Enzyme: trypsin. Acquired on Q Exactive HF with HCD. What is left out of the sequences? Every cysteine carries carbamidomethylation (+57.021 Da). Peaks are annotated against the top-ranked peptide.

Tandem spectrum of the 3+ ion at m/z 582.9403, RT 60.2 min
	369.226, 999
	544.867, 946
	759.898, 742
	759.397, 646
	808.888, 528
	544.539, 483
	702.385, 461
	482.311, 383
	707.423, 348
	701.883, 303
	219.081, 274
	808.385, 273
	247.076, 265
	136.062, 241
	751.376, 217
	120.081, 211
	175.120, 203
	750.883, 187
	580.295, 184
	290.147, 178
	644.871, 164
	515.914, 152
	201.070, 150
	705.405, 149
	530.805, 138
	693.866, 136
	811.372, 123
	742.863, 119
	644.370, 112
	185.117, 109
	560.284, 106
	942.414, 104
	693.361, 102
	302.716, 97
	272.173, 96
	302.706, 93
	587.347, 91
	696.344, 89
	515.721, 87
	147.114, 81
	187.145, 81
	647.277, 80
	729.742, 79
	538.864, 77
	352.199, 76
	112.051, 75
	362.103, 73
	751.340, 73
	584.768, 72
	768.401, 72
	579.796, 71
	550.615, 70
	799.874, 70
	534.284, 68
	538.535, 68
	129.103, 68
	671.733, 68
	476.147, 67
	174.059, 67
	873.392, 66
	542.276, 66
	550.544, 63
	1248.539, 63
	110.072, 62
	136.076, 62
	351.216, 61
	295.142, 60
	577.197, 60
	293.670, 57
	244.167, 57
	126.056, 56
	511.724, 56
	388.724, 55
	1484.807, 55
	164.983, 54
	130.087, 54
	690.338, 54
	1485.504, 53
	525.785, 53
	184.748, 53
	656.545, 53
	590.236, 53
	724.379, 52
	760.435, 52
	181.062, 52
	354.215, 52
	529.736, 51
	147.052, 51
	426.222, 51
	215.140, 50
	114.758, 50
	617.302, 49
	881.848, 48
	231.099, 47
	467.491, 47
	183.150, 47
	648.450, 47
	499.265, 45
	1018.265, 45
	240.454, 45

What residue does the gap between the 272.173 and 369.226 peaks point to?
The gap equals 97.053 and corresponds to proline (P), which has a residue mass of 97.053.

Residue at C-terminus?
Arginine, symbol R.

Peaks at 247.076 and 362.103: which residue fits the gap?
Delta = 115.027; match: aspartate (D) (residue mass 115.027).

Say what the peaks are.
m/z 175.120: y1
m/z 272.173: y2
m/z 369.226: y3
m/z 185.117: y3++
m/z 482.311: y4
m/z 707.423: y6
m/z 354.215: y6++
m/z 579.796: y9++
m/z 693.361: y11++
m/z 808.385: y13++
m/z 247.076: b2
m/z 362.103: b3
m/z 476.147: b4
m/z 873.392: b7
m/z 351.216: y3-H2O
m/z 352.199: y3-NH3
m/z 388.724: y7-H3PO4++
m/z 530.805: y9-H3PO4++
m/z 587.347: y10-H3PO4++
m/z 644.370: y11-H3PO4++
m/z 701.883: y12-H3PO4++
m/z 759.397: y13-H3PO4++
m/z 799.874: y13-NH3++
m/z 942.414: b8-H3PO4
m/z 219.081: a2
m/z 499.265: int DNLR
m/z 644.871: y11-H3PO4++ 13C
m/z 693.866: y11++ 13C
m/z 702.385: y12-H3PO4++ 13C
m/z 759.898: y13-H3PO4++ 13C
m/z 808.888: y13++ 13C

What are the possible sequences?
MDDNLRQS(+79.97)PQLPPR
Match confidence: 99%
Runners-up: none in contention